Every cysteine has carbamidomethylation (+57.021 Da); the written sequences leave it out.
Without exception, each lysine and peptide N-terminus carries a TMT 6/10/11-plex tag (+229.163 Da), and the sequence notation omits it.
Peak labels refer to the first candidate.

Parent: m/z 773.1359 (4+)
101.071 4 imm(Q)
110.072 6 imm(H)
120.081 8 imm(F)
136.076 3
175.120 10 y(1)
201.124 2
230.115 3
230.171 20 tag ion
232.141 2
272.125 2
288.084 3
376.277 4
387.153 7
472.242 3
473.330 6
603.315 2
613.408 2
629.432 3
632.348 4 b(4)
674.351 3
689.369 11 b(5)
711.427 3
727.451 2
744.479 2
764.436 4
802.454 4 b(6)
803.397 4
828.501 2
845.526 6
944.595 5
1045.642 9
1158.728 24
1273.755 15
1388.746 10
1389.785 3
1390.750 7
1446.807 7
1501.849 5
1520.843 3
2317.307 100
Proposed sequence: STVDGLQVTQLNVDHTTENEDELFR
ID confidence: tentative, 60%
Alternative assignments: other - tentative, 40%

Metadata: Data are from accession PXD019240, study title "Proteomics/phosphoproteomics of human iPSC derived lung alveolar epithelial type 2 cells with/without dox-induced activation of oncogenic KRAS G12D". Biological source: Homo sapiens. Experimental condition: strain: iPSC line with NKX2-1 GFP and SFTPC tdTomato reporters; material: iPSC-derived alveolar epithelial type 2 cells; genotype: doxycycline-inducible KRAS G12D in AAVS1; extract: whole proteome; tmt mix: doxycycline vs vehicle. Protease: trypsin. Instrument = Q Exactive HF-X. These are deconvoluted peaks, so an ion of higher charge, the precursor included, can appear at its 1+ m/z.